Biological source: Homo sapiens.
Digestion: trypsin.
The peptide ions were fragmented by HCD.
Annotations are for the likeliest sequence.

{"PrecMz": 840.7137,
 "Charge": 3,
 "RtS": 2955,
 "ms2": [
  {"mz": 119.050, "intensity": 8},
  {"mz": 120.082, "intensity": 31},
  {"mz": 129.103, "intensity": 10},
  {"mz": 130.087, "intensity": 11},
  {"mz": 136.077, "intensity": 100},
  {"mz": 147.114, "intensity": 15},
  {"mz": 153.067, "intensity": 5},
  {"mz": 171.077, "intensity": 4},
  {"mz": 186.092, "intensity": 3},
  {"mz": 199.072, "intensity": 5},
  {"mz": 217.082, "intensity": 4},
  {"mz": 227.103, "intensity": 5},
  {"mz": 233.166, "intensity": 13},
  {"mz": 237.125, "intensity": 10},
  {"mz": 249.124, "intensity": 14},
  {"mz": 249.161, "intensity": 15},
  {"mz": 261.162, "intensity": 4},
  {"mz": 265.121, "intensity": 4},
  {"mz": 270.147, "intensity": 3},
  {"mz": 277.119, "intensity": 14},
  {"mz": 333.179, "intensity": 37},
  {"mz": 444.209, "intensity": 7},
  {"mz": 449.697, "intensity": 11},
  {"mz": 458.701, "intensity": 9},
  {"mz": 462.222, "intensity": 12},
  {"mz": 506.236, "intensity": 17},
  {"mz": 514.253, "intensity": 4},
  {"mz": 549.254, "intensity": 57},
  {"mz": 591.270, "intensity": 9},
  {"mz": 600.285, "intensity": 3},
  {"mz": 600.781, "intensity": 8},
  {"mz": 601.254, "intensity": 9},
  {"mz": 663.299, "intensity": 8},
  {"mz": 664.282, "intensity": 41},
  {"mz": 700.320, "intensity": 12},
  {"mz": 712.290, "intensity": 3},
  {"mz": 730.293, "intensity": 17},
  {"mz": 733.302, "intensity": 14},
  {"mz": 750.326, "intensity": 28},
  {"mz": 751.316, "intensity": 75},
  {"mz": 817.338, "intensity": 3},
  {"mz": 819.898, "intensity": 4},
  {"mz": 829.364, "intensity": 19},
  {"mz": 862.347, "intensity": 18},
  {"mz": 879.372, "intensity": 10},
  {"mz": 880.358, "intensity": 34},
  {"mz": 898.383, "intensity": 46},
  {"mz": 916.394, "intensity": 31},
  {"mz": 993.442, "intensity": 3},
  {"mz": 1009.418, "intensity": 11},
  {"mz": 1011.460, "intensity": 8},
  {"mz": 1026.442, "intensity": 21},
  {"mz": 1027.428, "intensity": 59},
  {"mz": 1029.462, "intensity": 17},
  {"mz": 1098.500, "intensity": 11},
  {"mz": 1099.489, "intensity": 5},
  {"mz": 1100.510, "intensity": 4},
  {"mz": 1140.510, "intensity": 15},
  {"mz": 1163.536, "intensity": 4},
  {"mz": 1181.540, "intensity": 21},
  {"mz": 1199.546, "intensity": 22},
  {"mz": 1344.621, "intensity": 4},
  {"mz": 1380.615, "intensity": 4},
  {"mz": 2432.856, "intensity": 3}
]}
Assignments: 147.114 -> y1 +K, 333.179 -> y3 +GE, 462.222 -> y4 +E, 549.254 -> y5 +S, 664.282 -> y6 +N(deam), 751.316 -> y7 +S, 880.358 -> y8 +E, 1027.428 -> y9 +F, 1140.510 -> y10 +I, 514.253 -> b5, 700.320 -> b7 +GE, 829.364 -> b8 +E, 916.394 -> b9 +S, 1380.615 -> b13, 129.103 -> y1-H2O, 130.087 -> y1-NH3, 444.209 -> y4-H2O, 733.302 -> y7-H2O, 862.347 -> y8-H2O, 1009.418 -> y9-H2O, 898.383 -> b9-H2O, 1011.460 -> b10-H2O, 1098.500 -> b11-H2O, 1199.546 -> b12-H2O, 199.072 -> internal ES-H2O, 217.082 -> internal ES, 227.103 -> internal PE, 233.166 -> internal IF-CO, 237.125 -> internal TY-CO, 249.124 -> internal FE-CO, 261.162 -> internal IF, 265.121 -> internal TY, 277.119 -> internal FE, 601.254 -> internal PESTGE, 120.082 -> imm. F, 136.077 -> imm. Y
Proposed peptide: VPESTGEESLSTYIFESN(deam)SEGEK [99%]
Molecular formula: C107H162N24O46
Theoretical neutral mass: 2519.1075 Da
Precursor error: +4.7 ppm
Matched intensity: 76%
Bond coverage: 13 of 22
Protein's organism: Homo sapiens
Observed mass: 2519.119 Da
Order taken from the database: V1-T5, G6-E7, L10-Y13, G21-E22